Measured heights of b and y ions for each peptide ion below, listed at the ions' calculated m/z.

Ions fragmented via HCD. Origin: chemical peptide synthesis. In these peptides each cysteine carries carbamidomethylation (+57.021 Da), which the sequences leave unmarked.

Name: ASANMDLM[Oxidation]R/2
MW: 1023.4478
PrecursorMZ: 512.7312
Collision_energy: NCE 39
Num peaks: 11
159.076 100 b2
175.119 82 y1
230.114 5 b3
322.154 20 y2
344.156 7 b4
435.238 69 y3
550.265 72 y4
681.306 39 y5
795.349 26 y6
866.386 8 y7
953.418 2 y8

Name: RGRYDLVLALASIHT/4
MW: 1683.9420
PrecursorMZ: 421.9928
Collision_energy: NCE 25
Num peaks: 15
257.124 9 y2
264.642 3 y5++
321.184 3 y6++
324.664 4 b5++
370.208 2 y3
381.206 4 b6++
430.741 19 b7++
457.241 14 y4
487.283 36 b8++
522.801 100 b9++
528.278 25 y5
579.343 25 b10++
614.862 2 b11++
641.362 5 y6
712.399 2 y7

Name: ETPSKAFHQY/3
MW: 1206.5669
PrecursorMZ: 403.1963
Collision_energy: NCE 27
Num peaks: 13
182.081 9 y1
231.098 5 b2
310.140 8 y2
397.203 7 y6++
440.719 23 y7++
447.199 10 y3
449.725 1 b8++
489.246 100 y8++
539.769 3 y9++
594.267 7 y4
665.304 17 y5
793.399 11 y6
880.431 21 y7

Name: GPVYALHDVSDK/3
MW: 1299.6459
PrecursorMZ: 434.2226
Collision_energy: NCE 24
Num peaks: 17
147.113 6 y1
155.081 41 b2
254.150 9 b3
262.140 2 y2
349.172 4 y3
350.667 11 y6++
407.209 14 y7++
442.727 26 y8++
448.240 6 y4
524.259 100 y9++
563.267 12 y5
573.793 69 y10++
622.320 2 y11++
700.326 14 y6
813.410 8 y7
884.447 11 y8
1047.510 2 y9

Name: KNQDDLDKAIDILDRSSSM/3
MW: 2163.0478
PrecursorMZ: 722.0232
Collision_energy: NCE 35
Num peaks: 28
150.058 32 y1
237.090 22 y2
243.145 15 b2
371.204 10 b3
479.235 7 b8++
486.231 20 b4
514.754 61 b9++
567.255 41 y5
571.296 20 b10++
601.258 22 b5
628.810 24 b11++
668.350 10 y12++
682.282 44 y6
685.352 5 b12++
714.342 20 b6
782.406 5 y14++
795.367 78 y7
829.369 49 b7
839.919 2 y15++
897.433 5 y16++
908.451 63 y8
957.464 15 b8
961.462 5 y17++
1018.484 15 y18++
1023.478 100 y9
1028.501 10 b9
1136.562 44 y10
1207.599 22 y11

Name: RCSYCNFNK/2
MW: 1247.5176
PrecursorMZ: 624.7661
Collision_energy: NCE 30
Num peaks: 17
147.113 32 y1
261.156 50 y2
284.121 2 b4++
317.139 6 b2
364.136 8 b5++
404.171 10 b3
408.224 13 y3
421.158 6 b6++
494.692 14 b7++
522.267 6 y4
567.234 44 b4
682.298 5 y5
727.265 42 b5
841.308 100 b6
988.376 66 b7
1092.424 5 y8
1102.419 46 b8

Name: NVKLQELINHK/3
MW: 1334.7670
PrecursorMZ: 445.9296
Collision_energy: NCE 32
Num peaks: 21
147.113 47 y1
214.119 19 b2
256.153 9 y4++
284.172 62 y2
312.695 14 y5++
342.214 3 b3
356.703 3 b6++
398.215 82 y3
441.246 4 y7++
455.298 15 b4
497.788 19 y8++
511.299 100 y4
561.835 82 y9++
583.356 15 b5
611.369 27 y10++
624.383 53 y5
712.399 29 b6
753.425 46 y6
825.483 3 b7
881.484 23 y7
994.568 26 y8

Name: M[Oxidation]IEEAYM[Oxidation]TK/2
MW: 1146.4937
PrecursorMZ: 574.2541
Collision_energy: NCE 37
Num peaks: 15
147.113 42 y1
248.160 92 y2
261.127 80 b2
315.152 1 y5++
390.169 50 b3
395.196 100 y3
500.736 4 y8++
519.212 8 b4
558.259 76 y4
590.249 5 b5
629.296 66 y5
753.312 3 b6
758.339 49 y6
887.382 70 y7
1000.466 8 y8

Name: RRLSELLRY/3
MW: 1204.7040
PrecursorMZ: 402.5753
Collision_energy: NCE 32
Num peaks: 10
157.108 22 b2++
182.081 22 y1
321.688 78 b5++
338.182 22 y2
378.230 67 b6++
434.772 56 b7++
451.266 100 y3
564.350 89 y4
693.393 33 y5
780.425 22 y6

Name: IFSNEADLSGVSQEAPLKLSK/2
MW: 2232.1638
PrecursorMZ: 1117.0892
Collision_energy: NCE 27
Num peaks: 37
234.145 18 y2
261.160 8 b2
347.229 33 y3
348.192 4 b3
462.235 7 b4
475.324 21 y4
588.408 5 y5
591.277 17 b5
662.314 8 b6
685.461 100 y6
728.922 7 y14++
756.498 49 y7
777.341 51 b7
821.954 6 y16++
885.540 11 y8
886.475 6 y17++
890.425 12 b8
943.497 20 y18++
977.457 7 b9
987.013 64 y19++
1000.520 8 b19++
1013.599 9 y9
1034.479 6 b10
1060.547 23 y20++
1100.631 73 y10
1133.547 17 b11
1199.699 16 y11
1220.579 5 b12
1256.721 63 y12
1343.753 91 y13
1456.837 45 y14
1477.681 7 b14
1548.718 17 b15
1571.864 33 y15
1642.901 30 y16
1771.944 7 y17
1885.987 6 y18

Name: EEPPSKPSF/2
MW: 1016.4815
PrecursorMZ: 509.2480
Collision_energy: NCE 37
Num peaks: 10
166.086 12 y1
253.118 8 y2
259.092 15 b2
331.679 40 y6++
350.171 59 y3
380.205 92 y7++
478.266 15 y4
565.298 16 y5
662.351 100 y6
759.404 59 y7